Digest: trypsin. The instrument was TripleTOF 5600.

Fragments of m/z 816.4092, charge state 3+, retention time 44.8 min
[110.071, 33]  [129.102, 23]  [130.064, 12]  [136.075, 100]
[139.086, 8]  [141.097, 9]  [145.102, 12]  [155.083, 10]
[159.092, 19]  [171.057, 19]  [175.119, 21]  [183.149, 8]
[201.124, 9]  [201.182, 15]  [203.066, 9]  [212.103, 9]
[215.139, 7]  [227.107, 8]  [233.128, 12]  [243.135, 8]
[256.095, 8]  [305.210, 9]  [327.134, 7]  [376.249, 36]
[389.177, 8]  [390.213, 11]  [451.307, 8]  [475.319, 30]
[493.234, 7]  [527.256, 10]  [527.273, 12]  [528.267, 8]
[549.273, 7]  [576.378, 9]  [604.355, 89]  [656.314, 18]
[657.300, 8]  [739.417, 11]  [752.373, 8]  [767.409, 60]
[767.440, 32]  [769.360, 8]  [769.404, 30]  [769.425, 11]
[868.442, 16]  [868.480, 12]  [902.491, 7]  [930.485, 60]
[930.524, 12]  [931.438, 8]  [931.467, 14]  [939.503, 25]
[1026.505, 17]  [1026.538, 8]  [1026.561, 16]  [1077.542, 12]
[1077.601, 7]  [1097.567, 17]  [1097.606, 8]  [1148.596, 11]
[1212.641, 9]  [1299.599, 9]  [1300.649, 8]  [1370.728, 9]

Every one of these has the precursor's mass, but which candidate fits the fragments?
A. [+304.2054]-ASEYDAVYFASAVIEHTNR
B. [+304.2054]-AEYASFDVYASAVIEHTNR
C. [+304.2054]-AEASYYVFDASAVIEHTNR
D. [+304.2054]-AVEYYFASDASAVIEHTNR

Option D. Matched b and y ions by option: 10 for A, 10 for B, 10 for C and 16 for D.

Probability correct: 99%
Marked peaks: 110.071 H immonium, 136.075 Y immonium, 175.119 y1, 203.066 SD internal, 215.139 IE-CO internal, 243.135 IE internal, 327.134 YY internal, 376.249 b1, 390.213 y3, 475.319 b2, 527.273 y4, 604.355 b3, 656.314 y5, 752.373 y6-NH3, 767.409 b4, 769.404 y6, 868.480 y7, 902.491 a5, 930.485 b5, 939.503 y8, 1026.538 y9, 1077.542 b6, 1097.567 y10, 1148.596 b7